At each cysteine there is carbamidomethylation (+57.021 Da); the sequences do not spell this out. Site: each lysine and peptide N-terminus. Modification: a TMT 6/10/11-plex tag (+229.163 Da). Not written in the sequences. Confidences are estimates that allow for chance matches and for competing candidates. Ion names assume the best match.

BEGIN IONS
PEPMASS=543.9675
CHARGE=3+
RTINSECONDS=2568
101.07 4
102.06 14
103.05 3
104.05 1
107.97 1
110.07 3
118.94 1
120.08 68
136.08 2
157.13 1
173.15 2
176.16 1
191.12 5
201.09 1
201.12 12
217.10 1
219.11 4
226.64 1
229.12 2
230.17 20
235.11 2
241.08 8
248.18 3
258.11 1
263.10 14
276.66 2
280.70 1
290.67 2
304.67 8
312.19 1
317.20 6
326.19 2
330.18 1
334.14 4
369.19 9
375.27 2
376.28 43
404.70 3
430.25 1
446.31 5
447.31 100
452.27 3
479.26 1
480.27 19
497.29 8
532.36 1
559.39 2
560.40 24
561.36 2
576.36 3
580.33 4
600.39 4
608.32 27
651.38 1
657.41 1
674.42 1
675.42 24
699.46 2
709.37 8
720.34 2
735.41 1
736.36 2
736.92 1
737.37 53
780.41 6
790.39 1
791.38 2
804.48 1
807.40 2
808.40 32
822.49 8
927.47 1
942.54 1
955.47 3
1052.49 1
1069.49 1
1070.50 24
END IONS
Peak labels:
mz,ion
376.28,y1 +K
447.31,y2 +A
560.40,y3 +I
280.70,y3²⁺
675.42,y4 +D
822.49,y5 +F
317.20,b1 +S
480.27,b2 +Y
608.32,b3 +Q
737.37,b4 +E
808.40,b5 +A
955.47,b6 +F
1070.50,b7 +D
657.41,y4-H2O
804.48,y5-H2O
720.34,b4-NH3
790.39,b5-H2O
791.38,b5-NH3
1052.49,b7-H2O
452.27,a2
580.33,a3
709.37,a4
780.41,a5
927.47,a6
191.12,internal AF-CO
201.09,internal EA
201.12,internal DI-CO
219.11,internal AF
229.12,internal DI
235.11,internal FD-CO
258.11,internal QE
263.10,internal FD
334.14,internal AFD
101.07,Q immonium
102.06,E immonium
120.08,F immonium
136.08,Y immonium
230.17,intact tag
Leading candidate: SYQEAFDIAK
Match confidence: secure, 99%
Mods: only the fixed ones
Formula: C69[13C]8H118N14[15N]2O22
Mass error: -0.5 ppm
Intensity explained: 85%
Cleavages seen: 9 of 9
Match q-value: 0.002
Precursor neutral mass: 1628.881 Da
Order not fixed by the main ion series: none

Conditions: In terms of species, the sample is from Eriocheir sinensis. Protease for the digest: trypsin. Acquisition details: instrument Q Exactive HF, fragmentation HCD.